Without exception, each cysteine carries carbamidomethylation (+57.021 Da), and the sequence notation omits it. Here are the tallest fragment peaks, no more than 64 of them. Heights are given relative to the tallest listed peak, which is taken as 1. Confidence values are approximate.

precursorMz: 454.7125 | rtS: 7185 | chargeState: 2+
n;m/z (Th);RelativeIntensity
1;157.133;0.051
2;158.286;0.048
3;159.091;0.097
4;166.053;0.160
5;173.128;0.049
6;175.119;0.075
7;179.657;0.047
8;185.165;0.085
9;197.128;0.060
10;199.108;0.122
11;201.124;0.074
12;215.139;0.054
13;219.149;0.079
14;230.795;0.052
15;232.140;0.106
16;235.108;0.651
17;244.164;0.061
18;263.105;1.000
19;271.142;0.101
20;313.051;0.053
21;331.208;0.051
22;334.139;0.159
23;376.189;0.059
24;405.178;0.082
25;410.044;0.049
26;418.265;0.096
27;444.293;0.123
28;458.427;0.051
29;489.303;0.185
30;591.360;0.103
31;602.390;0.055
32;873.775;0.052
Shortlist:
- DFAAQLPM[Oxidation] [99%]
Mods: oxidation on M8; Bonds covered: 5 of 7; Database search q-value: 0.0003; Measured neutral mass: 907.410 Da; Cleavage: one end was not made by the enzyme; Order not fixed by the main ion series: D1-F2, L6-P7
Peak labels: 166.053 [y1], 376.189 [y3], 263.105 [b2], 334.139 [b3], 405.178 [b4], 199.108 [y2-CH4SO], 235.108 [a2], 271.142 [int AAQ]

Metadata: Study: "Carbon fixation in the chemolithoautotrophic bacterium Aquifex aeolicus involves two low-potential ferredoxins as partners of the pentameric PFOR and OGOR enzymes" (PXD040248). This one is from Aquifex aeolicus. Recorded for this sample: strain: VF5; material: cells; medium: SME mineral medium with thiosulfate under H2/CO2; time: late exponential phase; extract: total protein extract (5% SDS), S-Trap digestion. The digest was prepared with trypsin. Instrument = Q Exactive; fragmentation = HCD.